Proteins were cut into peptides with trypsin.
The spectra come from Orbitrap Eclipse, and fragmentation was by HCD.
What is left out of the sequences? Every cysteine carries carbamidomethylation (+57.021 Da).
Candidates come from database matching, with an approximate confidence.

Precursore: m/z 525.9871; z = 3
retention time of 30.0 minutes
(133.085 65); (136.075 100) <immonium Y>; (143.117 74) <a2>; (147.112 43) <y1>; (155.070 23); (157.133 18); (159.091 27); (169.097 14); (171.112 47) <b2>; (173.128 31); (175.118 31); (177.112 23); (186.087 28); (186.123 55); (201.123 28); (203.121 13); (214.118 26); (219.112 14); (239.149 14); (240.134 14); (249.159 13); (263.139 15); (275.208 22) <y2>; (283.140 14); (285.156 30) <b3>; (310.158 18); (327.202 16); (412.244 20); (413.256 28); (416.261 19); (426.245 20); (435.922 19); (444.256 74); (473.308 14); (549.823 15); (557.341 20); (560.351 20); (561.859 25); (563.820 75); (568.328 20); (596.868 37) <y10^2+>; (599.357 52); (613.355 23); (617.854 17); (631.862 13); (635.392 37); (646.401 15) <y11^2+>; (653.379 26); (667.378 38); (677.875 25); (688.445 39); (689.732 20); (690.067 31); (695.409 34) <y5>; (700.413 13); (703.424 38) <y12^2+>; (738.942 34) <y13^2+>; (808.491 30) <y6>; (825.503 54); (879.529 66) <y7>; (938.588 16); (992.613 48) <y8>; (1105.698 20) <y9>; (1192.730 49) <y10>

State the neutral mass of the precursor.
It comes to 1574.939 Da, via (m/z − 1.00728) × 3.

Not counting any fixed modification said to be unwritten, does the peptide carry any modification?
Negative.

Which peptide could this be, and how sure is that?
#1 VANVSLLALYKEKK [99%]

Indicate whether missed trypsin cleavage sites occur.
Yes, 2: after K11 and K13.